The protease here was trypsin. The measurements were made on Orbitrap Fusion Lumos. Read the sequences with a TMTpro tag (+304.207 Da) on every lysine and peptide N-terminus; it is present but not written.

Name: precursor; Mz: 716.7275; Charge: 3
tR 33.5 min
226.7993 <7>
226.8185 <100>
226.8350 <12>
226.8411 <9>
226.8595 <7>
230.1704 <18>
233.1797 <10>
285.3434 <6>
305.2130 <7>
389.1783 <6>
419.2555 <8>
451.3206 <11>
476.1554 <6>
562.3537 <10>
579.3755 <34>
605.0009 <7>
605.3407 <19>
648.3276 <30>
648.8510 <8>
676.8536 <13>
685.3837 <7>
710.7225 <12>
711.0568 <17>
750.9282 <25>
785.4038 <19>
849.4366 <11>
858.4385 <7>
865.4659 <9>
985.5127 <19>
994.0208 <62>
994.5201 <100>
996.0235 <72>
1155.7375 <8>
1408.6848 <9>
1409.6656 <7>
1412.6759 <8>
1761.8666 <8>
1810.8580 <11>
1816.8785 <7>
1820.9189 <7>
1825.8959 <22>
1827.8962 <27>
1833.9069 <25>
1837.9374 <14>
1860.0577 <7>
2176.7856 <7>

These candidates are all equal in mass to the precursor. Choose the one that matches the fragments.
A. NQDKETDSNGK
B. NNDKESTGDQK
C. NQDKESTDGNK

B fits best.

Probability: 0.99
Matched peaks:
579.3755 y2
648.3276 b3
750.9282 y8^2+
785.4038 b9^2+
605.3407 b5^2+
711.0568 precursor-NH3^3+
710.7225 precursor-H2O^3+
451.3206 y1
849.4366 b10^2+
562.3537 y2-NH3
865.4659 y10^2+
419.2555 b1
648.8510 b6^2+
305.2130 intact tag